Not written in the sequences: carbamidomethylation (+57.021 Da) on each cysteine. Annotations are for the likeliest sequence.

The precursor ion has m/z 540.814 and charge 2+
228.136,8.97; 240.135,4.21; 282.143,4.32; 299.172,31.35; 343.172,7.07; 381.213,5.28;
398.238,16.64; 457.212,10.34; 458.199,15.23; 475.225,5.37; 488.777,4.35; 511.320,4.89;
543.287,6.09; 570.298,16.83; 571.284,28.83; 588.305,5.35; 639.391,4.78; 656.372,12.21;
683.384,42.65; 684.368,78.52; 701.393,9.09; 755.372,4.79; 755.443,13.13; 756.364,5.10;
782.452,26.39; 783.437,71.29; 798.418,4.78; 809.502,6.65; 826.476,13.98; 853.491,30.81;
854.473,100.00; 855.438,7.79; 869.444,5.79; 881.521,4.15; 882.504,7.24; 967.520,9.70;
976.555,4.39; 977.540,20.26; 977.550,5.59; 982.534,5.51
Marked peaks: 683.384 (y6), 299.172 (b3), 853.491 (y8), 782.452 (y7), 570.298 (y5), 398.238 (b4), 457.212 (y4), 228.136 (b2), 343.172 (y3-NH3), 381.213 (b4-NH3), 511.320 (b5), 282.143 (b3-NH3)
Candidate: NLAVLLD[-18.0106]ANR (0.80) or anything else (0.20)
Observed mass: 1079.613 Da

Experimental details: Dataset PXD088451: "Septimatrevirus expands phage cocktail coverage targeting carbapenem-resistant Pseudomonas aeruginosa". Cleavage enzyme: trypsin. These spectra were measured on timsTOF HT.